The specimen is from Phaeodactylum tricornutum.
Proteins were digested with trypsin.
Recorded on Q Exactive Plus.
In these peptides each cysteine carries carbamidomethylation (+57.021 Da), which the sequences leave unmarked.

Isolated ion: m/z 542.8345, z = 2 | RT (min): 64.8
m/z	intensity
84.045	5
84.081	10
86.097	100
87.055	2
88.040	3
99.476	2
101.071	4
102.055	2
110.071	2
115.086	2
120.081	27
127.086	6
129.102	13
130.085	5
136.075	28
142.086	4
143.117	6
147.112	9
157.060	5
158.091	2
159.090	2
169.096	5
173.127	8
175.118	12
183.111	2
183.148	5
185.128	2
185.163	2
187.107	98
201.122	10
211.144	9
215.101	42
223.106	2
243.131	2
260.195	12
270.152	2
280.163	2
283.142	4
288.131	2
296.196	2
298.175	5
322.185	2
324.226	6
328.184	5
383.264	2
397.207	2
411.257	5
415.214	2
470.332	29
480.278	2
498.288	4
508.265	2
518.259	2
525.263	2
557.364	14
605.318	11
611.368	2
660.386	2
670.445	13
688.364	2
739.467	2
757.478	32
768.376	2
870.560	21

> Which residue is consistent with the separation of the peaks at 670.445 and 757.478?
The match is serine (S): gap 87.033, residue mass 87.032.

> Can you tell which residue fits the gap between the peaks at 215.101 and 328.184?
Taking the difference yields 113.083, in agreement with leucine or isoleucine (L/I), residue mass 113.084.

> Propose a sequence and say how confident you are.
DVLSLSPILK [almost certain, 99%]

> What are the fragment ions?
147.112: y1 +K, 260.195: y2 +L, 470.332: y4 +PI, 557.364: y5 +S, 670.445: y6 +L, 757.478: y7 +S, 870.560: y8 +L, 215.101: b2 +DV, 328.184: b3 +L, 415.214: b4 +S, 129.102: y1-H2O, 130.085: y1-NH3, 739.467: y7-H2O, 397.207: b4-H2O, 88.040: a1, 187.107: a2, 173.127: internal LS-CO, 183.111: internal LS-H2O, 183.148: internal PI-CO, 201.122: internal LS, 211.144: internal PI, 280.163: internal LSP-H2O, 298.175: internal LSP, 324.226: internal PIL, 411.257: internal LSPI, 84.081: imm. K-NH3, 86.097: imm. L/I